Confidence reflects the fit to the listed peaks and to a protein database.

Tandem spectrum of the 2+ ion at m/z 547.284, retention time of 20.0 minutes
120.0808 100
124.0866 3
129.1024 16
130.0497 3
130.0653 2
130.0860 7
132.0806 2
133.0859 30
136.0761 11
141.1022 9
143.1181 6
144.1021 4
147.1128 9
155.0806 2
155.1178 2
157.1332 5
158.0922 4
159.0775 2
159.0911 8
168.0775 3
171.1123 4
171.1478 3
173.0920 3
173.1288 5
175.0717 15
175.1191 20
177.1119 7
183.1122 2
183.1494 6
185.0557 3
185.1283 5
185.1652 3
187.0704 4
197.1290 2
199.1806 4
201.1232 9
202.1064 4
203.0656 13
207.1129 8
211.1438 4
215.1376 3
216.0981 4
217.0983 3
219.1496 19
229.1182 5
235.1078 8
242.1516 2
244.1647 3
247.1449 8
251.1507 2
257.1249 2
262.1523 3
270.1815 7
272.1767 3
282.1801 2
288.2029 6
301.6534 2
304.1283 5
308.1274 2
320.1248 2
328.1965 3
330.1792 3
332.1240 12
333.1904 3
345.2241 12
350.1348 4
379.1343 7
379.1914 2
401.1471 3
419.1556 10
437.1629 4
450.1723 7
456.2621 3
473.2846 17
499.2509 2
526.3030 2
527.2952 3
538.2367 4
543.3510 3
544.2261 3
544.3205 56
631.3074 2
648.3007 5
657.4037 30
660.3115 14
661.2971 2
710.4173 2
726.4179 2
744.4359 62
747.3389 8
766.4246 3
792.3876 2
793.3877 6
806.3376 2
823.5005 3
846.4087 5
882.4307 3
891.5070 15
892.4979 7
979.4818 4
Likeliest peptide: DSFSLAQGLR
Est. probability: 99%
PTMs: none
Elemental formula: C47H76N14O16
Share of listed intensity explained: 57%
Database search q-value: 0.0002
Protein: 2'-5'-oligoadenylate synthase 3 (Oas3, Q8VI93)
Position in protein: 242-251
Species: Mus musculus
Neutral mass: 1092.553 Da
Residues the ladder does not order: D1-S2
Fragment ions:
mz,ion
175.1191,y1
288.2029,y2
345.2241,y3
473.2846,y4
544.3205,y5
657.4037,y6
744.4359,y7
891.5070,y8
203.0656,b2
350.1348,b3
437.1629,b4
158.0922,y1-NH3
328.1965,y3-NH3
527.2952,y5-NH3
185.0557,b2-H2O
332.1240,b3-H2O
419.1556,b4-H2O
175.0717,a2
143.1181,int GL-CO
157.1332,int LA-CO
171.1123,int GL
173.1288,int SL-CO
183.1122,int SL-H2O
185.1283,int LA
201.1232,int SL
207.1129,int SF-CO
217.0983,int SF-H2O
235.1078,int SF
257.1249,int AQG
120.0808,imm(F)

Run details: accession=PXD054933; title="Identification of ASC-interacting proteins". The analysed material came from Mus musculus. Immunoprecipitation-mass spectrometry with an anti-ASC antibody was used to find proteins that interact with ASC during NLRP3 inflammasome stimulation. Wild-type and Asc knockout mouse bone marrow-derived macrophages were stimulated with LPS and ATP. The knockout IP serves as the background control. Conditions of this sample: material: bone marrow-derived macrophages; genotype: wild type; treatment: LPS plus ATP; dose: LPS 500 ng/mL, ATP 5 mM; extract: anti-ASC immunoprecipitation. Digestion enzyme: trypsin. The measurements used Q Exactive HF as the mass spectrometer and HCD for fragmentation.